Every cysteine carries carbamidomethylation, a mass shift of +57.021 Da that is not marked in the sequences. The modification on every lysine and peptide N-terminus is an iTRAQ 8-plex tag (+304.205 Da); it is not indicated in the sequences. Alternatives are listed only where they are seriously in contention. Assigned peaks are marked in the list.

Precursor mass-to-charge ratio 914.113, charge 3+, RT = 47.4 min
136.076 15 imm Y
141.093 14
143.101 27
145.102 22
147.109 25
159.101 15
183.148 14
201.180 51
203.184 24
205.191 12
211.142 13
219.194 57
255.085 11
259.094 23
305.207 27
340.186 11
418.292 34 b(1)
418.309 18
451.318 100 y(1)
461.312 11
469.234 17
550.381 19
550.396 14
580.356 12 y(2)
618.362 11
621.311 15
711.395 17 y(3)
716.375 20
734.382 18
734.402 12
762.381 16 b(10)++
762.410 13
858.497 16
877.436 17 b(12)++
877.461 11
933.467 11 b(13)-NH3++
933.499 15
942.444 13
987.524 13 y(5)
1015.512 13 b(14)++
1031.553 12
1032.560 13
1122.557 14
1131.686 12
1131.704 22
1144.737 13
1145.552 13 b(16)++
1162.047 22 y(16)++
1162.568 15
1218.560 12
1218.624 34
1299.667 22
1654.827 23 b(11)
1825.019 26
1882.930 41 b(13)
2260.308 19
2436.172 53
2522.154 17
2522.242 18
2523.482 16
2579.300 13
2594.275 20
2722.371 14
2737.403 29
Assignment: LAEQAERYEEMVEFMEK
ID confidence: 99%
Calculated monoisotopic mass: 2739.3709 Da | Intensity explained: 27% | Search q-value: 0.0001 | Neutral mass: 2739.317 Da | Stretches of unproven order: A2-E10

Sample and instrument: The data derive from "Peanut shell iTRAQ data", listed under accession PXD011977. Sample organism: Arachis hypogaea. Recorded for this sample: run type: fraction series; material: shell; extract: high-pH reversed-phase peptide fraction; itraq channels: mixed treatment conditions. The protein sample was treated with trypsin for digestion. Source instrument: TripleTOF 5600.